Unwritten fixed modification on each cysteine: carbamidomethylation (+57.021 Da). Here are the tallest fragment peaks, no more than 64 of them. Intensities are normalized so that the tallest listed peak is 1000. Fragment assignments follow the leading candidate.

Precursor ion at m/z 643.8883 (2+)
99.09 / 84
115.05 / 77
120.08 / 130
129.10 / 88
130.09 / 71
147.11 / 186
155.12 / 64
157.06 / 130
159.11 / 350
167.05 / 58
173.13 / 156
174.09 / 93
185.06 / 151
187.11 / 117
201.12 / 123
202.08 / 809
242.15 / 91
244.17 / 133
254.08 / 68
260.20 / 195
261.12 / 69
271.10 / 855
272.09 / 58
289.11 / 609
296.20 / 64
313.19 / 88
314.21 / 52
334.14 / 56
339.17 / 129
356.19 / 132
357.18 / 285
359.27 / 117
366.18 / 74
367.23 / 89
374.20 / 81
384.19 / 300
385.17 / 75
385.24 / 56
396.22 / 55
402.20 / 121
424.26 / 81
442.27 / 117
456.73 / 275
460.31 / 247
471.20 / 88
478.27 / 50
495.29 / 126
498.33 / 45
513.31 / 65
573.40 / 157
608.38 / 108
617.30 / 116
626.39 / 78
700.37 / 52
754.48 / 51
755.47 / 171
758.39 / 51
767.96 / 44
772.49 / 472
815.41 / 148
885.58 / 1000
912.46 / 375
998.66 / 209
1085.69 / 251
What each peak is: 147.11: y1+ +K, 260.20: y2+ +L, 359.27: y3+ +V, 460.31: y4+ +T, 573.40: y5+ +L, 772.49: y7+ +QA, 885.58: y8+ +L, 998.66: y9+ +I, 1085.69: y10+ +S, 202.08: b2+ +SN, 289.11: b3+ +S, 402.20: b4+ +I, 129.10: y1-H2O+, 130.09: y1-NH3+, 314.21: y6-NH3++, 754.48: y7-H2O+, 755.47: y7-NH3+, 185.06: b2-NH3+, 271.10: b3-H2O+, 272.09: b3-NH3+, 384.19: b4-H2O+, 385.17: b4-NH3+, 174.09: a2+, 261.12: a3+, 374.20: a4+, 173.13: internal SI-CO, 201.12: internal SI, 242.15: internal LQ, 313.19: internal LQA, 385.24: internal ALTV, 442.27: internal SILQ
Putative peptide: SNSILQALTVLK (confident)
Formula: C57H103N15O18
Theoretical neutral mass: 1285.7606 Da
Mass error: +1.2 ppm
Backbone bonds with an ion: 9 of 11
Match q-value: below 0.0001
Source protein: Cyclase family protein (GPY51_08490, A0A6L9JJA6)
Species: Photorhabdus laumondii

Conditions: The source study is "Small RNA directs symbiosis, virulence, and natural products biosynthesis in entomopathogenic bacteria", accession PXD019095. The biological material was derived from Photorhabdus laumondii. Protease: trypsin. Acquisition was done on Q Exactive.